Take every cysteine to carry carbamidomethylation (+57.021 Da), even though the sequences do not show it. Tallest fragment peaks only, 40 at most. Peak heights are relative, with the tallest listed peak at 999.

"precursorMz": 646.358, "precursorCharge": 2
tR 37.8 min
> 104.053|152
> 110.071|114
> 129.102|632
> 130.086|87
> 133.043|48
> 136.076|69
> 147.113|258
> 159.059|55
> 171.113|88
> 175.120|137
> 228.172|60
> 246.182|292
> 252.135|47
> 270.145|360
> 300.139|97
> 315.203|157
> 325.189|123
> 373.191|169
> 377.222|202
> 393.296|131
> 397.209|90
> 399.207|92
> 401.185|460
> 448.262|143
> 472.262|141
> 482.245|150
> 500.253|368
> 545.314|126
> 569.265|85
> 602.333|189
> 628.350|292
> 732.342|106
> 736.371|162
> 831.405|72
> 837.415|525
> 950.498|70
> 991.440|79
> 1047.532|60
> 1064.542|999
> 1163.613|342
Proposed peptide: KVNLTMTLSER
How sure: confident, 99%
Other candidates: nothing close
PTMs: none
Calculated monoisotopic mass: 1290.6966 Da
Matched intensity: 33%
Bonds covered: 6 of 10
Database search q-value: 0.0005
Neutral mass: 1290.701 Da
Peak annotations:
m/z 104.053: imm(M)
m/z 175.120: y1+
m/z 228.172: b2+
m/z 325.189: b3-NH3+
m/z 736.371: y6+
m/z 837.415: y7+
m/z 950.498: y8+
m/z 1064.542: y9+
m/z 1163.613: y10+

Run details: Sample conditions: organism: Treponema phagedenis; material: cell pellet. Digest: trypsin. Instrument = Q Exactive.